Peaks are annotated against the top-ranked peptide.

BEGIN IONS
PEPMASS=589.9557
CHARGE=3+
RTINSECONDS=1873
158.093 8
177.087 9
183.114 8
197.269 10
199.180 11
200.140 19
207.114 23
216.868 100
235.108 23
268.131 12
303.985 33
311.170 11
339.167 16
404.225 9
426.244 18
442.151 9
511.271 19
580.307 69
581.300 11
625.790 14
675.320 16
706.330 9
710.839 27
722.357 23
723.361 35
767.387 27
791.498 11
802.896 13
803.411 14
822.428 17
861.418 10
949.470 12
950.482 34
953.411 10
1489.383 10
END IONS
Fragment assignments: [(158.093, "y1-NH3"), (207.114, "a2"), (235.108, "b2"), (625.790, "y10^2"), (675.320, "y11^2"), (710.839, "y12^2"), (767.387, "y13^2"), (802.896, "y14^2"), (861.418, "y7")]
Interpretation: YAIAVHDHGTEYVHR
Confidence: fairly high, 90%
Modifications: none; Molecular formula: C79H114N24O23; Error: -2.0 ppm; Explained intensity: 23%; Cleavages seen: 6 of 14; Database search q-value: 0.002; Species: Danio rerio; Precursor neutral mass: 1766.845 Da

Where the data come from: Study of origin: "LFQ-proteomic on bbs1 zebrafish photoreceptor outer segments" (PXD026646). The origin of the sample is Danio rerio. Experimental condition: material: photoreceptor outer segments (retina); genotype: wild type sibling; time: adult, 5 months; extract: sucrose gradient enriched outer segments. The protein sample was treated with trypsin for digestion. Precursors were fragmented using HCD; instrument: Q Exactive HF.